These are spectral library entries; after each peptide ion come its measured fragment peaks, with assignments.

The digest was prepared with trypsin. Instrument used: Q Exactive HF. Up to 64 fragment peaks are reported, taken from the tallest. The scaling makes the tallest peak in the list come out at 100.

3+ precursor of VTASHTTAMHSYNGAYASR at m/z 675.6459
105.066 17
110.071 100 imm. H
128.107 11
129.101 16
136.075 30 imm. Y
147.113 12
173.092 6 int(TA)
173.128 23 a2
175.119 17 y1
181.060 6
183.113 19 b2-18
201.123 20 b2
209.789 23
216.097 33
218.150 6
223.108 10
224.040 7
225.097 16 int(SH)
239.113 6 int(HT)
254.150 12 b3-18
275.101 6
468.256 6 a5
480.221 6
496.249 16 b5
505.246 7
519.244 11 b10(2+)
537.296 10
550.247 7
550.582 9
553.755 6 b11-18(2+)
554.255 8 y10-18(2+)
556.584 6
562.762 10 b11(2+)
563.258 19 y10(2+)
603.264 7
624.312 24 y6
629.276 6
636.618 8
642.624 11 y18(3+)
669.638 10 precursor-18(3+)
670.305 6
714.819 13 y13(2+)
738.350 37 y7
751.363 8 b8-18
756.335 8 b15-18(2+)
761.358 6
765.340 21 b15(2+)
769.378 11 b8
825.367 7 y15-17(2+)
832.402 6
833.867 10 y15(2+)
868.386 8 y16-18(2+)
877.386 11 y16(2+)
900.415 13 b9
901.418 45 y8
902.407 14
903.893 6 y17-18(2+)
912.903 10 y17(2+)
919.424 15
988.443 50 y9
1125.512 16 y10
1126.501 6
1134.523 16
1256.535 9 y11
P(correct): 99%

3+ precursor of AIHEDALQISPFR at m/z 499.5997
101.071 9 imm. Q
103.054 7
104.053 8
110.071 19 imm. H
120.080 85 imm. F
136.075 6
158.092 9 y1-17
169.133 51
173.128 44
175.118 49 y1
185.092 7
192.068 11
197.128 19
201.123 14
210.123 7 y3(2+)
210.579 11
213.086 29
218.964 6
232.140 7
233.163 7
239.113 6
240.097 6
255.108 5
272.134 15
272.171 38
289.161 19
312.154 23
314.148 9
322.187 8 b3
379.209 9
402.211 7 y3-17
403.172 10
411.221 6
419.240 15 y3
420.201 100
422.199 7
444.222 8
472.733 8
485.738 16
494.744 14
506.271 28 y4
533.284 32
542.274 21
551.285 7
566.253 9 b5
573.301 6
619.358 20 y5
637.291 27 b6
653.308 6
657.329 9
670.329 17
680.352 13
722.375 5 a7
730.382 8 y6-17
732.367 5 b7-18
747.403 6 y6
750.373 13 b7
774.351 6
795.376 7
799.370 30
878.432 5 b8
887.424 6
905.431 6
1118.517 5
P(correct): 99%